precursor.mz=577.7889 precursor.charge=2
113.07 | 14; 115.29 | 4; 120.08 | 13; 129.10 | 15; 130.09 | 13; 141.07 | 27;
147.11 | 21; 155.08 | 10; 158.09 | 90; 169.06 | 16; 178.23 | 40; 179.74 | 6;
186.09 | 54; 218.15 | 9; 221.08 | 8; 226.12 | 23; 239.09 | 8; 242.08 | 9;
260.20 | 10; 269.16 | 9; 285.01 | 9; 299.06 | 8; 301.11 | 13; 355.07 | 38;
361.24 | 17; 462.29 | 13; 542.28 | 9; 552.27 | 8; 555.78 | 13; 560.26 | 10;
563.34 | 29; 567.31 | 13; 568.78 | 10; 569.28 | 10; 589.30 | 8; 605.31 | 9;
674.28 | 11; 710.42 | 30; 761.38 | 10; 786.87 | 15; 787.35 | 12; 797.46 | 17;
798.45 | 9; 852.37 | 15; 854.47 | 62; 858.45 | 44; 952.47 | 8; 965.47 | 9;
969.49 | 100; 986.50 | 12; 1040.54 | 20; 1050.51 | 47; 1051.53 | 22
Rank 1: NADGSFTTTLK
Confidence in the match: 0.99
Mods: none
Molecular formula: C49H79N13O19
Theoretical neutral mass: 1153.5615 Da
Explained intensity: 53%
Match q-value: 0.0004
Neutral mass: 1153.563 Da
Order not fixed by the main ion series: none
Fragment assignments:
113.07 | 14 ?; 115.29 | 4 ?; 120.08 | 13 imm. F; 129.10 | 15 y1-H2O; 130.09 | 13 y1-NH3; 141.07 | 27 ?;
147.11 | 21 y1; 155.08 | 10 ?; 158.09 | 90 a2; 169.06 | 16 b2-NH3; 178.23 | 40 ?; 179.74 | 6 ?;
186.09 | 54 b2; 218.15 | 9 ?; 221.08 | 8 ?; 226.12 | 23 ?; 239.09 | 8 ?; 242.08 | 9 ?;
260.20 | 10 y2; 269.16 | 9 ?; 285.01 | 9 ?; 299.06 | 8 ?; 301.11 | 13 b3; 355.07 | 38 ?;
361.24 | 17 y3; 462.29 | 13 y4; 542.28 | 9 ?; 552.27 | 8 ?; 555.78 | 13 ?; 560.26 | 10 ?;
563.34 | 29 y5; 567.31 | 13 ?; 568.78 | 10 precursor-H2O++; 569.28 | 10 precursor-NH3++; 589.30 | 8 ?; 605.31 | 9 ?;
674.28 | 11 ?; 710.42 | 30 y6; 761.38 | 10 ?; 786.87 | 15 ?; 787.35 | 12 ?; 797.46 | 17 y7;
798.45 | 9 ?; 852.37 | 15 ?; 854.47 | 62 y8; 858.45 | 44 ?; 952.47 | 8 y9-NH3; 965.47 | 9 ?;
969.49 | 100 y9; 986.50 | 12 ?; 1040.54 | 20 y10; 1050.51 | 47 ?; 1051.53 | 22 ?

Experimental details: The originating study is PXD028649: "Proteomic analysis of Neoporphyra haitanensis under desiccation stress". Organism of origin: Pyropia haitanensis. Sample details: material: thalli; treatment: desiccation to 5% relative water content. Peptides were generated by digestion with trypsin. Fragment spectra were generated by HCD and measured on Orbitrap Fusion Lumos.